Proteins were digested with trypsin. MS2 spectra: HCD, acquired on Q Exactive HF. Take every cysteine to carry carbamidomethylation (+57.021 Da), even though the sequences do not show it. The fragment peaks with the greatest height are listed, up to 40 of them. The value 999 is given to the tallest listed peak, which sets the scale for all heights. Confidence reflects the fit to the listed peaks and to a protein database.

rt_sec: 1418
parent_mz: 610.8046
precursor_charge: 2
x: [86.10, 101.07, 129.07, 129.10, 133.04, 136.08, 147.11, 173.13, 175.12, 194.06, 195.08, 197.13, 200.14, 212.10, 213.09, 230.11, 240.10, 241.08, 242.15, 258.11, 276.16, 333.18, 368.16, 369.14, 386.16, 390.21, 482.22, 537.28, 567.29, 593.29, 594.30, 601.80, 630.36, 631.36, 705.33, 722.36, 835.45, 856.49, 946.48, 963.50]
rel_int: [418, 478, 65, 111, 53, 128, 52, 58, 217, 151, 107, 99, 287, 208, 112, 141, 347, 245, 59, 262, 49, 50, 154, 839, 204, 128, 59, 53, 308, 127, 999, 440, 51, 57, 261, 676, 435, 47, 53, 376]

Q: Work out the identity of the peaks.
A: 175.12 -> y1, 276.16 -> y2, 390.21 -> y3, 537.28 -> y4, 594.30 -> y5, 722.36 -> y6, 835.45 -> y7, 963.50 -> y8, 258.11 -> b2, 386.16 -> b3, 705.33 -> y6-NH3, 946.48 -> y8-NH3, 240.10 -> b2-H2O, 241.08 -> b2-NH3, 368.16 -> b3-H2O, 369.14 -> b3-NH3, 482.22 -> b4-NH3, 101.07 -> a1, 230.11 -> a2, 601.80 -> parent-H2O++, 242.15 -> int. QL, 86.10 -> imm(L/I)

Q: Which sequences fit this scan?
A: QEQLQGFNTR, 99%

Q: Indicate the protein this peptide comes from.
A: Dynein axonemal assembly factor 3 (DNAAF3, Q8N9W5), residues 420 to 429.

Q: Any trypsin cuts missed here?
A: Zero missed sites.